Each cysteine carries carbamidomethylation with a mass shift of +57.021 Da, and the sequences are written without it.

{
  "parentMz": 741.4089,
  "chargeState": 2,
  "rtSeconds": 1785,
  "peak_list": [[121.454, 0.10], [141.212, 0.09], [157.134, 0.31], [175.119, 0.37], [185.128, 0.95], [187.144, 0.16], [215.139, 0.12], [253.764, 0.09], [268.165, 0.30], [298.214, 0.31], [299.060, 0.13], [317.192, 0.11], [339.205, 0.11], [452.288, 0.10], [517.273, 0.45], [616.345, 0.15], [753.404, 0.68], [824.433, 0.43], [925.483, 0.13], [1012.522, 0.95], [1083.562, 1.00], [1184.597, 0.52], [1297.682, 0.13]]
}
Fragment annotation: [(1083.56, "y11"), (1012.52, "y10"), (185.13, "b2"), (753.40, "y7"), (1184.60, "y12"), (517.27, "y5"), (824.43, "y8"), (175.12, "y1"), (298.21, "b3"), (157.13, "a2"), (187.14, "LT-CO internal"), (616.35, "y6"), (925.48, "y9"), (1297.68, "y13"), (215.14, "LT internal"), (317.19, "y3"), (452.29, "b5-H2O")]
Best hit: LALTASTAHVAEAAR, confident
Formula: C63H108N20O21; Theoretical neutral mass: 1480.7998 Da; Mass error: +2.3 ppm; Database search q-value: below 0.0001; Order not fixed by the main ion series: L1-A2, A11-E12

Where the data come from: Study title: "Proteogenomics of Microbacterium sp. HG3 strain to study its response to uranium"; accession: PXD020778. Origin (species): Microbacterium sp. Experimental condition: strain: HG3. enzyme=trypsin. The instrument used was Q Exactive HF.